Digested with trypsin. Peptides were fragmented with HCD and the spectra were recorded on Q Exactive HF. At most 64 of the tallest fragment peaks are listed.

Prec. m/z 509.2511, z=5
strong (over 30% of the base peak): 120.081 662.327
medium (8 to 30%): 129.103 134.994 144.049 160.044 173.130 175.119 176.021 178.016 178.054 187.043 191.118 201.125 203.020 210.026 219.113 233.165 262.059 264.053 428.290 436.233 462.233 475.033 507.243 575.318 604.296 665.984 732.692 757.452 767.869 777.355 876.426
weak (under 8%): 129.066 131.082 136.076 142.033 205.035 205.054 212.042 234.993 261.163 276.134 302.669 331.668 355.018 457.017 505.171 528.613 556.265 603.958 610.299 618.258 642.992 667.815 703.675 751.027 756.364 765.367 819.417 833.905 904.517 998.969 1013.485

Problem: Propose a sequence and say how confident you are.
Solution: GAFASLSELHC[Carbamidomethyl]DKLHVDPENFR [99%]

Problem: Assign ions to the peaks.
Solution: 120.081 imm(F); 662.327 y5; 732.692 y18 3+; 436.233 y3; 665.984 y16 3+; 175.119 y1; 777.355 y6; 876.426 y7; 507.243 y8 2+; 129.066 b2; 765.367 b14 2+; 276.134 b3; 756.364 y19 3+; 556.265 b15 3+; 1013.485 y8; 833.905 b15 2+; 703.675 y17 3+; 331.668 y5 2+